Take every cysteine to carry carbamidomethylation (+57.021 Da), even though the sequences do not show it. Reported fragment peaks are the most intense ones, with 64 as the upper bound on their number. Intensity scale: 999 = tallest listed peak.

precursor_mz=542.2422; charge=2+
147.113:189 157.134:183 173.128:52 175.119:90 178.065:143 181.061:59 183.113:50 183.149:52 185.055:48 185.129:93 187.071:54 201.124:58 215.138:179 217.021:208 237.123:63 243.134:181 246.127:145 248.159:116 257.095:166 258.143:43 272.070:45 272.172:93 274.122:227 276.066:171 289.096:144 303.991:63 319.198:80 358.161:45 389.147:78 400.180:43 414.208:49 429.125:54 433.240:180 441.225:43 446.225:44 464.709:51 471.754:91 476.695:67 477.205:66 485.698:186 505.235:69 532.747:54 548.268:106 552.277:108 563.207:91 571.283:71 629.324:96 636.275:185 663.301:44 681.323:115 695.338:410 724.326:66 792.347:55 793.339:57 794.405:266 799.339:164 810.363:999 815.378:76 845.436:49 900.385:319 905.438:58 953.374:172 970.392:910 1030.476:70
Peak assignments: {"y1 +K": 147.113, "y2 +T": 248.159, "y3 +A": 319.198, "y4 +N": 433.240, "y5 +D": 548.268, "y6 +F": 695.338, "y7 +D": 810.363, "y8 +C": 970.392, "y8(2+)": 485.698, "b2 +IC": 274.122, "b3 +D": 389.147, "y7-H2O": 792.347, "y7-NH3": 793.339, "y8-NH3": 953.374, "y8-H2O(2+)": 476.695, "a2": 246.127, "internal-CD": 276.066}
Ranking:
1) ICDFDNATK - 99%
PTMs: only the fixed ones
Molecular formula: C45H70N12O17S
Monoisotopic mass: 1082.4703 Da
Error: -0.4 ppm
Share of listed intensity explained: 48%
Cleavages seen: 8 of 8

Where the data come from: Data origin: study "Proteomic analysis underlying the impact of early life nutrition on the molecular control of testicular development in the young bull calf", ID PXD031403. The sample is from Bos taurus. Sample conditions: material: testes parenchyma. The digestion used trypsin. Which instrument and fragmentation? Q Exactive and HCD.